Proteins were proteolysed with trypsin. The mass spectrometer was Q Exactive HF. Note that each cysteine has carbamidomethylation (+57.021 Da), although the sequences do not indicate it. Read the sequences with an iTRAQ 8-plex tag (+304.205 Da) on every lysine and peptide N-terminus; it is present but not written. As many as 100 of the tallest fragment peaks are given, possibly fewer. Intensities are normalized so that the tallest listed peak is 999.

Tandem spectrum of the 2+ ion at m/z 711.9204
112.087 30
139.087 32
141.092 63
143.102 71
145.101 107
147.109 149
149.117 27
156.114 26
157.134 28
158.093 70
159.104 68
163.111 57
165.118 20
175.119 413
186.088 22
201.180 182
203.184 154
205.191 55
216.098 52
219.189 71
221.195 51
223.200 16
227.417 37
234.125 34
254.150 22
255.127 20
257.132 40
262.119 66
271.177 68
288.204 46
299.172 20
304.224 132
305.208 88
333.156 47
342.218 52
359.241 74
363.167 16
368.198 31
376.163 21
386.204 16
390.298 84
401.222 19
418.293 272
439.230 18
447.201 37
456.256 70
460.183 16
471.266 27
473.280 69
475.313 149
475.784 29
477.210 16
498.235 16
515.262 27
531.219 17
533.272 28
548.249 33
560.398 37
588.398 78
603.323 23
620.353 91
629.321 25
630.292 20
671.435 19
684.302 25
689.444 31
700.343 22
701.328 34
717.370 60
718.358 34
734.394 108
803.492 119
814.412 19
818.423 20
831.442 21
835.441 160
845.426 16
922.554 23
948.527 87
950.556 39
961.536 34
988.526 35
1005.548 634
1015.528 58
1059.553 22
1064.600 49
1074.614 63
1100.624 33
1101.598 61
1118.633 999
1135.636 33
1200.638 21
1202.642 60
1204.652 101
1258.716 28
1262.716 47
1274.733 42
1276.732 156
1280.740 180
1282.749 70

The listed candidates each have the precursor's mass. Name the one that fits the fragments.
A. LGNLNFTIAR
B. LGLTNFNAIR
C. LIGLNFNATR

Option: B; peptide: LGLTNFNAIR.

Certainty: secure
Annotation: 112.09 is imm. R-NH3; 158.09 is y1-NH3; 175.12 is y1; 186.09 is NA internal; 216.10 is TN internal; 234.13 is NF-CO internal; 262.12 is NF internal; 271.18 is y2-NH3; 288.20 is y2; 299.17 is NAI internal; 333.16 is FNA internal; 342.22 is y3-NH3; 359.24 is y3; 363.17 is TNF internal; 376.16 is NFN internal; 386.20 is GLTN internal; 390.30 is a1; 418.29 is b1; 447.20 is NFNA internal; 456.26 is y4-NH3; 473.28 is y4; 475.31 is b2; 477.21 is TNFN internal; 560.40 is a3; 588.40 is b3; 603.32 is y5-NH3; 620.35 is y5; 671.44 is b4-H2O; 689.44 is b4; 717.37 is y6-NH3; 734.39 is y6; 803.49 is b5; 818.42 is y7-NH3; 835.44 is y7; 948.53 is y8; 950.56 is b6; 988.53 is y9-NH3; 1005.55 is y9; 1064.60 is b7; 1118.63 is b8-NH3; 1135.64 is b8